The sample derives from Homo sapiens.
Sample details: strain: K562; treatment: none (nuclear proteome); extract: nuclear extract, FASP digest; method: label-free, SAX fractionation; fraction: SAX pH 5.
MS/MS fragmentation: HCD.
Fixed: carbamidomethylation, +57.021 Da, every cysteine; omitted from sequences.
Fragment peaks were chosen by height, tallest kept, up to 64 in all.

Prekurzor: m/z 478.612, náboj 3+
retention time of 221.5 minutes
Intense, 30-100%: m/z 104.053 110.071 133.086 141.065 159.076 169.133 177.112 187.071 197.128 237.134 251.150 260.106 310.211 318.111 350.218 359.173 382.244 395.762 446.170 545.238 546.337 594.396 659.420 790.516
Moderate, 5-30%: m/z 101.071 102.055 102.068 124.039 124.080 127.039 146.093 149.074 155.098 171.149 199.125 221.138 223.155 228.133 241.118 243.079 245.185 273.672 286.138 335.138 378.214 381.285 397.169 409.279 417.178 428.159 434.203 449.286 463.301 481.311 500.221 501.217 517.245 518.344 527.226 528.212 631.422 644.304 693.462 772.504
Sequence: GEMQVVPVLVHLL
Match confidence: very strong
PTMs: none
Explained intensity: 57%
Bond coverage: 10 of 12
Taxon: Homo sapiens
Neutral mass: 1432.814 Da
Order not shown by the fragments: G1-E2
What each peak is: {"immonium Q": 101.07, "immonium E": 102.06, "immonium M": 104.05, "immonium H": 110.07, "a2": 159.08, "b2": 187.07, "y2": 245.19, "internal PVL": 310.21, "b3": 318.11, "internal LVH": 350.22, "internal MQV": 359.17, "y3": 382.24, "y7(2+)": 395.76, "internal VPVL": 409.28, "b4-H2O": 428.16, "b4": 446.17, "internal VLVH": 449.29, "y4-H2O": 463.30, "y4": 481.31, "a5": 517.25, "b5-H2O": 527.23, "b5-NH3": 528.21, "b5": 545.24, "internal PVLVH": 546.34, "y5": 594.40, "b6": 644.30, "internal PVLVHL": 659.42, "y6": 693.46, "y7": 790.52}